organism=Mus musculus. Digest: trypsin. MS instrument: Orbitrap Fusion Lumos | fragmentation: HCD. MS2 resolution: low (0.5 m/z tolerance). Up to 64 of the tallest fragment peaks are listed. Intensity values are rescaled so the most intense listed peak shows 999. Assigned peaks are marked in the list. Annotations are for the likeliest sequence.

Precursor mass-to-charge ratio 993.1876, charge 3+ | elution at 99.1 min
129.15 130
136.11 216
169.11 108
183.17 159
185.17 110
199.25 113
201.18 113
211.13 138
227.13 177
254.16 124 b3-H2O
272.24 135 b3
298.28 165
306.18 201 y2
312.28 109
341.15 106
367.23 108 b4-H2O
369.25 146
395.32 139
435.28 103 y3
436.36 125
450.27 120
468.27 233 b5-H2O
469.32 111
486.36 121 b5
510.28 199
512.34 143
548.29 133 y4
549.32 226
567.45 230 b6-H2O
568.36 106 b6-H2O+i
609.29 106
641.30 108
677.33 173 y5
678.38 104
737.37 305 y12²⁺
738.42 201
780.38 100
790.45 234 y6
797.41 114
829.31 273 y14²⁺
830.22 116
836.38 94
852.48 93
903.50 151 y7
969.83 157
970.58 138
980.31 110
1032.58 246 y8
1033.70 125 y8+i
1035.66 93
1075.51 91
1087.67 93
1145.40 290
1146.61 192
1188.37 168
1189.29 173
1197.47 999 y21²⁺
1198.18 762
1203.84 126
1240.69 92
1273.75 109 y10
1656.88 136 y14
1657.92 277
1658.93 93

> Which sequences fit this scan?
VATLTVPPAEDVQPSAQQLELLELEMR
Probability: 0.99
Other possibilities: none